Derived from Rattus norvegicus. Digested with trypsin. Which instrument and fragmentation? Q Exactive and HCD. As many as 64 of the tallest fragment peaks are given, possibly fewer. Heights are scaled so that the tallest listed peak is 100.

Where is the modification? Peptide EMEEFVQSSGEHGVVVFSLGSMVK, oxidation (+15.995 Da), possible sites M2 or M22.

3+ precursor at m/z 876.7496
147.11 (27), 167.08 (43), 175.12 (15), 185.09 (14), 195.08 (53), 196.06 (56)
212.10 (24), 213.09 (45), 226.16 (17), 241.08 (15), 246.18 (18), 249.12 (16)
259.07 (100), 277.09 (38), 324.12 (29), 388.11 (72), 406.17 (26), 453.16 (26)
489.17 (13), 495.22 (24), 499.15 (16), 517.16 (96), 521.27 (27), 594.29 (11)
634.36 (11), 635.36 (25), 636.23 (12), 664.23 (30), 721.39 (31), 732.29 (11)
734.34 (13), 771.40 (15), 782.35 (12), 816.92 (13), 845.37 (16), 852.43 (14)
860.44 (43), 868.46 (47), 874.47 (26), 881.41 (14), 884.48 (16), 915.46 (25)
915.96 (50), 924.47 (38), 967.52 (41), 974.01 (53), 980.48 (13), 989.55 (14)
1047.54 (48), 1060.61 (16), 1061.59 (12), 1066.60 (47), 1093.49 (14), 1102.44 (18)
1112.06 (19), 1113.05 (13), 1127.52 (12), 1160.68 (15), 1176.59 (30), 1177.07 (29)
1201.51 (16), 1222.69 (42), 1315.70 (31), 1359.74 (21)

EM[+15.9949]EEFVQSSGEHGVVVFSLGSMVK, modified at M2. ion(s): y8+ at 868.46, y19++ at 974.01 and y20++ at 1047.54 | fits: M2 | does not fit: M22.

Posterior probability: 99%
Assignments:
147.11	y1+
213.09	b2-CH4SO+
246.18	y2+
259.07	b2-H2O+
277.09	b2+
388.11	b3-H2O+
517.16	b4-H2O+
521.27	y5+
634.36	y6+
664.23	b5-H2O+
721.39	y7+
732.29	b13++
816.92	y16++
845.37	b7-CH4SO+
860.44	y17++
868.46	y8+
915.46	y18-H2O++
915.96	y18-NH3++
924.47	y18++
967.52	y9+
974.01	y19++
1047.54	y20++
1066.60	y10+
1112.06	y21++
1176.59	y22++
1222.69	y12+
1359.74	y13+